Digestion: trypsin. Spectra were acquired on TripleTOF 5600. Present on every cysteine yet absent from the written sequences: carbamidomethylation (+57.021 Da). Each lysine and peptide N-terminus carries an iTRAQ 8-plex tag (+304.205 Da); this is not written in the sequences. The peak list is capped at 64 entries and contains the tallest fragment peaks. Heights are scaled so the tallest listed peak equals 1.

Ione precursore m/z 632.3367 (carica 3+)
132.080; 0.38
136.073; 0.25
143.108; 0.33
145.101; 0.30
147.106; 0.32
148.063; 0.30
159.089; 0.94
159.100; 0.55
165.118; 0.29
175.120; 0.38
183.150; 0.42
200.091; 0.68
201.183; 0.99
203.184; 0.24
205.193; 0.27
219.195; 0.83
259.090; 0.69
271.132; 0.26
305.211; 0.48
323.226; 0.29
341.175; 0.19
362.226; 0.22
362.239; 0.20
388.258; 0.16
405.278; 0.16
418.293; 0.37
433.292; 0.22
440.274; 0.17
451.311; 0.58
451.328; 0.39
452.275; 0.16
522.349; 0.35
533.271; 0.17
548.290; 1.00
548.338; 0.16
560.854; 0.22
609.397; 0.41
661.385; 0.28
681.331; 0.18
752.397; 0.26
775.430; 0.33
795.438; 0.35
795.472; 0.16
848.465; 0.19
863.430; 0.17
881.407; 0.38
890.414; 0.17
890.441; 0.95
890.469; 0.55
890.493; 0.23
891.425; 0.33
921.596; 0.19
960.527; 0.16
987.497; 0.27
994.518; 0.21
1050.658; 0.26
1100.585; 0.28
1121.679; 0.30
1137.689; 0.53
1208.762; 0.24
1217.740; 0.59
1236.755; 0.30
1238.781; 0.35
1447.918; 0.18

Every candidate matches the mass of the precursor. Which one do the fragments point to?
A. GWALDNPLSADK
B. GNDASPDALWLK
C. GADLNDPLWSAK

Result: C, GADLNDPLWSAK.

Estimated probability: 99%
Peak assignments:
b3: 548.290
b6: 890.441
immonium W: 159.089
y1: 451.311
intact tag: 305.211
y3: 609.397
y2: 522.349
b5: 775.430
b4: 661.385
b8: 1100.585
b7: 987.497
b1: 362.239
y4: 795.472
a2: 405.278